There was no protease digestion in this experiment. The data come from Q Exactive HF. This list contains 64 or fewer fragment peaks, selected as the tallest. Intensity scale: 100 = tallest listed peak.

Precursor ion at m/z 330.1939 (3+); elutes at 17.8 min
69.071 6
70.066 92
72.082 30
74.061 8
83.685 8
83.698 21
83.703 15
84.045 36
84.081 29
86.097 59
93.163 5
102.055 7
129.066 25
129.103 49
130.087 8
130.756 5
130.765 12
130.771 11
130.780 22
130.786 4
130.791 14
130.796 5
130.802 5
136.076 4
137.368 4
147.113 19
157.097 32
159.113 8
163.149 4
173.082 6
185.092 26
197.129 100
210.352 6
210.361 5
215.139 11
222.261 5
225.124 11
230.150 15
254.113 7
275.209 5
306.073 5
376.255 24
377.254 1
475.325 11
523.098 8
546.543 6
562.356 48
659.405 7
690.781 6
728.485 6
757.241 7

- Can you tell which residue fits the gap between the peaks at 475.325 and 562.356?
  Measured gap 87.031 versus residue mass 87.032: a match to serine (S).

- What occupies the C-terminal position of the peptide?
  It is lysine (K).

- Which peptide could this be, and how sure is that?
  EISPSVTKK (confidence 0.99)

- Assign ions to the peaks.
  147.113 y1, 74.061 y1++, 275.209 y2, 376.255 y3, 475.325 y4, 562.356 y5, 659.405 y6, 129.103 y1-H2O, 130.087 y1-NH3, 225.124 b2-H2O, 102.055 a1, 215.139 a2, 70.066 immonium P, 72.082 immonium V, 84.045 immonium E-H2O, 84.081 immonium K-NH3, 86.097 immonium L/I

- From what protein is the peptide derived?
  RING1 and YY1-binding protein (RYBP, Q8N488), residues 97 to 105.

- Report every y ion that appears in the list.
  y1, y2, y3, y4, y5 and y6.